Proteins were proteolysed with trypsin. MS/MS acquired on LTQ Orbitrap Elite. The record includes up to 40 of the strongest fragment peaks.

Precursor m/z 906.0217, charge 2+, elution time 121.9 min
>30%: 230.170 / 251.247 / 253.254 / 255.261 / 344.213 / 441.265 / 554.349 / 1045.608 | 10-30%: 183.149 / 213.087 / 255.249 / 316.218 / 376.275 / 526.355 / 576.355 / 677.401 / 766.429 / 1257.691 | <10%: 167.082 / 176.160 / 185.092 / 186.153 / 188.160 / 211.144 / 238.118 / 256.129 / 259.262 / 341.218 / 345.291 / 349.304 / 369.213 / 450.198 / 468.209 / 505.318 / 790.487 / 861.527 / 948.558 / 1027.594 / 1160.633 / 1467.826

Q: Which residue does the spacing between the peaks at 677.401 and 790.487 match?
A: A gap of 113.086 fits leucine or isoleucine (L/I), residue mass 113.084.

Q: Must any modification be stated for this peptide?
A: Yes, it bears a TMT 6/10/11-plex tag on the N-terminus and a TMT 6/10/11-plex tag on K13.

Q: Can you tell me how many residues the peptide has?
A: Residues: 13.

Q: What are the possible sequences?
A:
1. [TMT6plex]-NPLPDPSAITAEK[TMT6plex] | near certain, 99%

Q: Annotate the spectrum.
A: 167.082 -> int. PS-H2O; 183.149 -> int. PL-CO; 185.092 -> int. PS; 211.144 -> int. PL; 213.087 -> int. PD; 230.170 -> intact tag; 238.118 -> int. PSA-H2O; 256.129 -> int. PSA; 316.218 -> a1+; 344.213 -> b1+; 369.213 -> int. PSAI; 376.275 -> y1+; 441.265 -> b2+; 468.209 -> int. PDPSA; 505.318 -> y2+; 526.355 -> a3+; 554.349 -> b3+; 576.355 -> y3+; 677.401 -> y4+; 766.429 -> b5+; 790.487 -> y5+; 861.527 -> y6+; 948.558 -> y7+; 1027.594 -> y8-H2O+; 1045.608 -> y8+; 1160.633 -> y9+; 1257.691 -> y10+; 1467.826 -> y12+

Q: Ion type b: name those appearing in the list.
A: b1, b2, b3 and b5.